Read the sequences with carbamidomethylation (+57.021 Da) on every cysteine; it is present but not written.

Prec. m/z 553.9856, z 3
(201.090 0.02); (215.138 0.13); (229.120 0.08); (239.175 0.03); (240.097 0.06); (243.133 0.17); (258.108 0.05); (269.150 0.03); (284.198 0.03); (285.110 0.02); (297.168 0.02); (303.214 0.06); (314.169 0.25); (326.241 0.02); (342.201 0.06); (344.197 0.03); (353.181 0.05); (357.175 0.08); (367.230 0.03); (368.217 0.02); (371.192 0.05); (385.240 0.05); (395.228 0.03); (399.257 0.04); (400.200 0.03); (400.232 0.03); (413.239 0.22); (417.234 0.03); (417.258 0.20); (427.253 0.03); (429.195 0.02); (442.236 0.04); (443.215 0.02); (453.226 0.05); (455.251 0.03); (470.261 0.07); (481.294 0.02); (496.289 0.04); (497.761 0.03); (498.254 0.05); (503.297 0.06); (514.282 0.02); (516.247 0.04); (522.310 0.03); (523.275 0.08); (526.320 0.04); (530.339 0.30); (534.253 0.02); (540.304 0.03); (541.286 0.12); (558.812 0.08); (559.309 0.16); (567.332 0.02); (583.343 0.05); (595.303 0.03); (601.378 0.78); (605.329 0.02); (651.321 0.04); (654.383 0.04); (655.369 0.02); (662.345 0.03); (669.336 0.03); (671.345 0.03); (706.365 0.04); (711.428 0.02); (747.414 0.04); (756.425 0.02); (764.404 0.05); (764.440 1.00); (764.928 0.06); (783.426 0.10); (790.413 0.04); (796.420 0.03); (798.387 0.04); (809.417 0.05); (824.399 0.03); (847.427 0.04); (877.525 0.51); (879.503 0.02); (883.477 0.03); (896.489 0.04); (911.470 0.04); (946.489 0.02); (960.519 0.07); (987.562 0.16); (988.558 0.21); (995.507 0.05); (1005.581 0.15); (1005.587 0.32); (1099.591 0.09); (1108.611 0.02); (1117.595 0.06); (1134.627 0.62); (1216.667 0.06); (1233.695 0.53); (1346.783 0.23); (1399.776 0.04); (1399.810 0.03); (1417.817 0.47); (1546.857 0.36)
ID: IEALVEQLYAINKR
Estimated probability: 0.99
Modified residues: none
Chemical formula: C75H126N20O22
Calculated monoisotopic mass: 1658.9356 Da
Precursor error: -0.4 ppm
Neutral mass: 1658.935 Da
What each peak is: 303.214 y2 | 417.258 y3 | 530.339 y4 | 601.378 y5 | 764.440 y6 | 877.525 y7 | 1005.581 y8 | 503.297 y8²⁺ | 1134.627 y9 | 1233.695 y10 | 1346.783 y11 | 1417.817 y12 | 1546.857 y13 | 243.133 b2 | 314.169 b3 | 427.253 b4 | 526.320 b5 | 655.369 b6 | 783.426 b7 | 400.232 y3-NH3 | 747.414 y6-NH3 | 988.558 y8-NH3 | 1117.595 y9-NH3 | 558.812 y9-H2O²⁺ | 559.309 y9-NH3²⁺ | 1216.667 y10-NH3 | 1399.810 y12-H2O | 764.928 y13-H2O²⁺ | 215.138 a2 | 399.257 a4 | 229.120 int(VE) | 240.097 int(EQ-H2O) | 258.108 int(EQ) | 284.198 int(ALV) | 342.201 int(LVE) | 353.181 int(EQL-H2O) | 357.175 int(VEQ) | 371.192 int(EQL) | 413.239 int(EALV) | 470.261 int(LVEQ) | 534.253 int(EQLY)

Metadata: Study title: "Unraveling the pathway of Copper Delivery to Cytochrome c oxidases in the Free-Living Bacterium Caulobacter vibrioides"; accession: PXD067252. Sample source (organism): Caulobacter vibrioides NA1000. Experimental condition: strain: NA1000; material: whole cells. Digestion was done with trypsin. Mass spectrometer used: timsTOF Pro.